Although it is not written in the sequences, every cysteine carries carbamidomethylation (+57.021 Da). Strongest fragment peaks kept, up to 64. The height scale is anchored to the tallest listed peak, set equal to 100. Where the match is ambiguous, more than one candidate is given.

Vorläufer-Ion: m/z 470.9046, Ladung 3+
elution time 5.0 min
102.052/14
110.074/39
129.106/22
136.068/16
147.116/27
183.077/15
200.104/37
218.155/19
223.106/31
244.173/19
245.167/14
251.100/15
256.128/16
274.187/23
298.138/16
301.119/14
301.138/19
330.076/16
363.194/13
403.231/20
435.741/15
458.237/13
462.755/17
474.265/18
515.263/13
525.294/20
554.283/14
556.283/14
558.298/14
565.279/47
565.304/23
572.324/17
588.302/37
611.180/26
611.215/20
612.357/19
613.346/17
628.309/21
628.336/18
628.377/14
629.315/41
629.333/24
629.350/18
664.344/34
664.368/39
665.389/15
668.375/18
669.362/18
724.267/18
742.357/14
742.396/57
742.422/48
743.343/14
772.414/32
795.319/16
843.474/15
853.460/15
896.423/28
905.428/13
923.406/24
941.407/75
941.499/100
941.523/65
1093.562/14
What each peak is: 110.074 [imm(H)], 274.187 [y2+], 363.194 [y6++], 403.231 [y3+], 474.265 [y4+], 515.263 [b4+], 588.302 [y5+], 629.315 [b5+], 896.423 [y8+]
Candidate peptides:
1) YHTINGHNAEVR - very likely
Formula: C60H91N21O19
Error: +8.5 ppm
Matched intensity: 15%
Protein match: Heterogeneous nuclear ribonucleoproteins A2/B1 (HNRNPA2B1, P22626)
Residues: 174-185
Taxon: Homo sapiens

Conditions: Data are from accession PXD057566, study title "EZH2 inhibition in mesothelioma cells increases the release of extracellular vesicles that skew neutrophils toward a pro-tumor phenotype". Species: Homo sapiens. Spheroid lysates or extracellular vesicles; trypsin in-solution digestion, C18 SPE desalting. Lysates: micro-LC Halo C18, TripleTOF 5600+, positive mode, DDA/SWATH-DIA. Vesicles: nanoLC C18, Orbitrap Exploris 480 with FAIMS, DIA, DIA-NN. Recorded for this sample: strain: MSTO-211H; health: malignant pleural mesothelioma; material: spheroid cell lysate; treatment: EPZ-6438 (tazemetostat); dose: 10 µM; time: 72 h; setting: multicellular spheroids; method: micro-LC C18, TripleTOF 5600+, positive mode. The digest was prepared with trypsin.